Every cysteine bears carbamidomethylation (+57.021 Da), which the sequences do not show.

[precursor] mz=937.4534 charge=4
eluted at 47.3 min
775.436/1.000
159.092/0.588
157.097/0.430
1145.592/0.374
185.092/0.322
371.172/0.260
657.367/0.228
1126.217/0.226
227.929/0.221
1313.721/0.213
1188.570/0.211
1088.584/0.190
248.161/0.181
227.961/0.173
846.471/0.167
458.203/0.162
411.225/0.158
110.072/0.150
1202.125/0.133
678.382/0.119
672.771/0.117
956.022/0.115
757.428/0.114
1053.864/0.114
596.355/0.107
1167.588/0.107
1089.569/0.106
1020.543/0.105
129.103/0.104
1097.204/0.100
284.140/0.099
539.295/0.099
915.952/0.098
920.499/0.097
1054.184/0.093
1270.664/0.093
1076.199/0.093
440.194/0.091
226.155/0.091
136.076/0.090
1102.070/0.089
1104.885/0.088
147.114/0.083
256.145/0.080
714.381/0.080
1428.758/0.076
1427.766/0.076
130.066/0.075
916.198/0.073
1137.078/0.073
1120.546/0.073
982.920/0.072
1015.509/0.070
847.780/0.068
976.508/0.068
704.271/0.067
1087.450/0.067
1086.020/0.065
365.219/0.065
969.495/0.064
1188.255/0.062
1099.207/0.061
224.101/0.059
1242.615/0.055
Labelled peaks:
y1 +K	147.114
y2 +T	248.161
y3 +Y	411.225
y6 +PGL	678.382
y7 +P	775.436
y8 +A	846.471
y10 +NQ	1088.584
y12 +PK	1313.721
y12++	657.367
y13 +N	1427.766
y13++	714.381
y17++	920.499
y18++ +A	956.022
y19++ +E	1020.543
y20++ +Y	1102.070
y21++ +S	1145.592
y22++ +I	1202.125
y23++ +H	1270.664
y29+++	1097.204
y30+++ +S	1126.217
b2 +SP	185.092
b3 +W	371.172
b4 +S	458.203
b6 +MD	704.271
b11++	672.771
b17++	982.920
y1-H2O	129.103
y7-H2O	757.428
y21-NH3++	1137.078
b4-H2O	440.194
a2	157.097
internal PK	226.155
internal PW-CO	256.145
internal PW	284.140
internal PPGL	365.219
internal PKNQA	539.295
imm. H	110.072
imm. Y	136.076
imm. W	159.092
y13 13C	1428.758
Sequences that fit:
* SPWSMDENLM[Oxidation]HISYEAGILENPKNQAPPGLYTK	high, 90%
* SPWSM[Oxidation]DENLMHISYEAGILENPKNQAPPGLYTK	very low, 5%
The doubt is over which residue is modified.
Modified residues: oxidation on M10; Precursor neutral mass: 3745.784 Da

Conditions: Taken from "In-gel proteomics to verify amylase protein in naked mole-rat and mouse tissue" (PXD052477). The study's record names Mus musculus and Heterocephalus glaber. Digested with trypsin. These are HCD spectra acquired on Orbitrap Exploris 480.